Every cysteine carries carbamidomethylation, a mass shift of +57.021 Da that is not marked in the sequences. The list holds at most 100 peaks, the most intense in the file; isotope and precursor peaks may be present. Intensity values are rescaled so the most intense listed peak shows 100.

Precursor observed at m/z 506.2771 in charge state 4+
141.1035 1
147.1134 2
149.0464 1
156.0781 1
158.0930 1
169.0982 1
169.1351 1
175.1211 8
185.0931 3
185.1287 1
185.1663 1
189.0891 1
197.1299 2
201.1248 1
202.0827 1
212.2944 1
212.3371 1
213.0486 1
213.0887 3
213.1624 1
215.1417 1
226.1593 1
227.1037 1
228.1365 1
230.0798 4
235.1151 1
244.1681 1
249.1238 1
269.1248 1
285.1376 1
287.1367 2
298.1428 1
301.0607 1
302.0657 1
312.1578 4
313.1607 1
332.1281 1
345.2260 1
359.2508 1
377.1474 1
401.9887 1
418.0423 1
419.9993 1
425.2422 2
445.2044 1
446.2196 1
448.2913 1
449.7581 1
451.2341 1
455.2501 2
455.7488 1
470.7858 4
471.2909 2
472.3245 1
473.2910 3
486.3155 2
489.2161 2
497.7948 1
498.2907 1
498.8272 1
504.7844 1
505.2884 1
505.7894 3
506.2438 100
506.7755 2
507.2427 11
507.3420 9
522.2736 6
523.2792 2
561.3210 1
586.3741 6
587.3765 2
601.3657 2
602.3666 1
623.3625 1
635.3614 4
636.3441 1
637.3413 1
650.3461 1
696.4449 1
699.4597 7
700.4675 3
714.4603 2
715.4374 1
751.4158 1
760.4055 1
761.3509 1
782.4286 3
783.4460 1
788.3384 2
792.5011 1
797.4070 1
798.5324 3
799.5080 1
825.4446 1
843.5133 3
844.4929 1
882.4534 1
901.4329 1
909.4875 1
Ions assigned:
m/z 158.09: y1-NH3
m/z 175.12: y1
m/z 235.12: b4^2+
m/z 285.14: b2
m/z 455.25: y8^2+
m/z 455.75: y8^2+ isotope
m/z 561.32: y10^2+
m/z 623.36: y5
m/z 751.42: y6
m/z 788.34: b7
m/z 901.43: b8
m/z 909.49: y8
Likeliest peptide: FHPSGDFILVGTQHPTLR, 65%

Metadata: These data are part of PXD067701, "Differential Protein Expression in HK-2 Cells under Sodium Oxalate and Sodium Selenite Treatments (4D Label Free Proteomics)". organism=Homo sapiens. Experimental condition: strain: HK-2; material: cells; treatment: sodium oxalate. Peptides were generated by digestion with trypsin. Instrument: Q Exactive, HCD.